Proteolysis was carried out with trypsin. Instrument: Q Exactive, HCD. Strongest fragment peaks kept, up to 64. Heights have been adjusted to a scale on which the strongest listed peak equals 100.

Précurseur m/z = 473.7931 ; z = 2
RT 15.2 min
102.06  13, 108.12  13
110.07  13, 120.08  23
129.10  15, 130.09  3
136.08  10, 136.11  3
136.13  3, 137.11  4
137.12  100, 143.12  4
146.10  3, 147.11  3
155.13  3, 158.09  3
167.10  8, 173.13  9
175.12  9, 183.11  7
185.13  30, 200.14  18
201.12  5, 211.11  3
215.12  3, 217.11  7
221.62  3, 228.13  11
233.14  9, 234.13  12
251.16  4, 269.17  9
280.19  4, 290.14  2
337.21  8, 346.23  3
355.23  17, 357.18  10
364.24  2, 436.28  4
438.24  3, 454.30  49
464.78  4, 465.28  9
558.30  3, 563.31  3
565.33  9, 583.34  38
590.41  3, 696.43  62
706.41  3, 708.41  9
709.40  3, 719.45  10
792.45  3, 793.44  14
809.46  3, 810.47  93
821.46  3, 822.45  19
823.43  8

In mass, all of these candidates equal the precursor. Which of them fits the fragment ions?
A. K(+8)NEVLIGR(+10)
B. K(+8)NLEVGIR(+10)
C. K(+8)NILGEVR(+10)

Candidate B, K(+8)NLEVGIR(+10). For the b and y ions, the match counts are 5 for A, 8 for B and 6 for C.

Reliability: 99%
Annotation: 185.13: y1, 355.23: y3, 454.30: y4, 583.34: y5, 696.43: y6, 810.47: y7, 251.16: b2, 364.24: b3, 565.33: y5-H2O, 792.45: y7-H2O, 793.44: y7-NH3, 234.13: b2-NH3, 346.23: b3-H2O, 464.78: precursor-H2O^2, 465.28: precursor-NH3^2, 200.14: internal NL-CO, 228.13: internal NL, 357.18: internal NLE, 102.06: immonium E